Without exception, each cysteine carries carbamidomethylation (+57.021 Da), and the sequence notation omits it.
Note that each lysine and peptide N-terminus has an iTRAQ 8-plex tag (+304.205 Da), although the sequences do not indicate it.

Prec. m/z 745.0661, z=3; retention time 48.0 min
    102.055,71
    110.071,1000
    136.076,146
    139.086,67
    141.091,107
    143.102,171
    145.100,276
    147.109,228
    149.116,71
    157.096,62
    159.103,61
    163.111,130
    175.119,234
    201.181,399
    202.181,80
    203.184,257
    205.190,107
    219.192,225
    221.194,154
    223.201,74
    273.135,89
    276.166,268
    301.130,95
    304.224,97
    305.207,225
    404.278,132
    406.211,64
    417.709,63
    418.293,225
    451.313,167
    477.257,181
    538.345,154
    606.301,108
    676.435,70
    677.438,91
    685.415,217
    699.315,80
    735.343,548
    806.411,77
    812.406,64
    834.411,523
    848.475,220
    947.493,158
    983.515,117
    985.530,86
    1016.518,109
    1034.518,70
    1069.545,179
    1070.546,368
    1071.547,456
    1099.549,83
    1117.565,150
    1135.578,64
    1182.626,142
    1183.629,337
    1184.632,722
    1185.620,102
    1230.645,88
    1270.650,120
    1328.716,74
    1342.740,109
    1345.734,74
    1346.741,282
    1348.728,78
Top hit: GDEEVISTLHYFSK (prob. 99%)
Elemental formula: C87[13C]14H157N23[15N]2O31
Mass error: -5.5 ppm
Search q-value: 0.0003
Taxon: Capra hircus
Observed mass: 2232.176 Da
Order not shown by the fragments: G1-D2
Marked peaks: {"451.313": "y1", "538.345": "y2", "685.415": "y3", "848.475": "y4", "985.530": "y5", "477.257": "b2", "606.301": "b3", "735.343": "b4", "834.411": "b5", "947.493": "b6", "1034.518": "b7", "1135.578": "b8", "1182.626": "y7-NH3", "1016.518": "b7-H2O", "1117.565": "b8-H2O", "1230.645": "b9-H2O", "806.411": "a5", "102.055": "imm. E", "110.071": "imm. H", "136.076": "imm. Y"}

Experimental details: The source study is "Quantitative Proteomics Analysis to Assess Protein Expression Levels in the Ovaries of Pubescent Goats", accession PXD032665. The sample analysed here came from Capra hircus. Digestion: trypsin. Instrument used: Q Exactive HF.